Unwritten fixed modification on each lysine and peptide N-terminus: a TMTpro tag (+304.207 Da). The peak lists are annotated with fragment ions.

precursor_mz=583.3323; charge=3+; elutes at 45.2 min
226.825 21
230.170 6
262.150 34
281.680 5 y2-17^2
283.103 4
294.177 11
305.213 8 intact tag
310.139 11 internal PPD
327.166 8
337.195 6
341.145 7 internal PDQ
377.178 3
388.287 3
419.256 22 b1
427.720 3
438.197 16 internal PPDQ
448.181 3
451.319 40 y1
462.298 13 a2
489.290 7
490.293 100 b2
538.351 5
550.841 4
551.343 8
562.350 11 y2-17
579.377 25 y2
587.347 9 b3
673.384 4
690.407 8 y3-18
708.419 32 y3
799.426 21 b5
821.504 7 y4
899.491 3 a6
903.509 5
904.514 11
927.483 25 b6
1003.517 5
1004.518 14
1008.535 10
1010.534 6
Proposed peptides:
1. NAPPDQIEQK (prob. 99%)
Mods: only the fixed ones
Elemental formula: C64[13C]14H128N16[15N]4O24
Precursor mass error: -0.6 ppm
Explained intensity: 67%
Backbone bonds with an ion: 8 of 9
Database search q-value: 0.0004
Species: Bdellovibrio bacteriovorus
Neutral mass: 1746.975 Da
Residues whose order the peaks leave open: P4-D5

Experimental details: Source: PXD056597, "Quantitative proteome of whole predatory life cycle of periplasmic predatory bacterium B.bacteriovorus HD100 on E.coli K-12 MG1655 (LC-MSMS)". Source species: Bdellovibrio bacteriovorus HD100. Experimental condition: strain: HD100 and K-12 MG1655; material: cell pellet; genotype: wild type; medium: Ca/HEPES buffer. Protein digestion was performed with trypsin. MS used: Orbitrap Fusion Lumos.